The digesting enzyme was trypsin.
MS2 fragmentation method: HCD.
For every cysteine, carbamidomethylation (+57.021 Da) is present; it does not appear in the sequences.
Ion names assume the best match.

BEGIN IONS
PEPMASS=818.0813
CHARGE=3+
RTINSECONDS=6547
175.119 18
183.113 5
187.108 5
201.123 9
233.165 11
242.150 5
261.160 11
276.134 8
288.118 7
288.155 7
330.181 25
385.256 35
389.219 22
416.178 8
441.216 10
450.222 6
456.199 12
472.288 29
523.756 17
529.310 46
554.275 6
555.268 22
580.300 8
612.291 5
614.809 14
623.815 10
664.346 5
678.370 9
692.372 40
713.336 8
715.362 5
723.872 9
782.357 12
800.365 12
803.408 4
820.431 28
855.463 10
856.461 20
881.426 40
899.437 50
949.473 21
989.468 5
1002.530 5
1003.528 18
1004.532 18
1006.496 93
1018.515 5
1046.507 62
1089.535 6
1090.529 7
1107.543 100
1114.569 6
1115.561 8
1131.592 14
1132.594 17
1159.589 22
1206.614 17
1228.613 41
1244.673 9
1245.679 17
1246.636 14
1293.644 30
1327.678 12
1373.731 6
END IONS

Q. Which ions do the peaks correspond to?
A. y1 +R (175.119), y3 +PI (385.256), y4 +S (472.288), y5 +G (529.310), y6 +Y (692.372), y7 +Q (820.431), y8 +E (949.473), y9 +G (1006.496), y10 +T (1107.543), y10++ (554.275), y11 +V (1206.614), y12 +S (1293.644), b3 +(carb)-FQH (456.199), b4 +V (555.268), b5 +G (612.291), b6 +T (713.336), b7 +S (800.365), b8 +V (899.437), b8++ (450.222), b9 +F (1046.507), b9++ (523.756), b10 +L (1159.589), b10++ (580.300), b11++ +S (623.815), b13++ +VT (723.872), y7-NH3 (803.408), y9-NH3 (989.468), y10-H2O (1089.535), b7-H2O (782.357), b8-H2O (881.426), b8-H2O++ (441.216), b11-H2O (1228.613), b11-H2O++ (614.809), b12-H2O (1327.678), b12-H2O++ (664.346), b13-NH3++ (715.362), a9 (1018.515), a10 (1131.592), int. LS-H2O (183.113), int. SV (187.108), int. LS (201.123), int. FL-CO (233.165), int. FL (261.160), int. TGE (288.118), int. TSV (288.155), int. TGEQ (416.178), y10-H2O M+1 (1090.529), a10 M+1 (1132.594)

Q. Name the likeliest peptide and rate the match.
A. (carb)-FQHVGTSVFLSVTGEQYGSPIR (99%)

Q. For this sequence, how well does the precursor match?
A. The m/z calculates to 818.0800, so the error is +1.5 ppm.

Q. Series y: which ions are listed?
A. y1, y3, y4, y5, y6, y7, y8, y9, y10, y11 and y12.

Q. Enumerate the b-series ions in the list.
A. b3, b4, b5, b6, b7, b8, b9, b10, b11 and b13.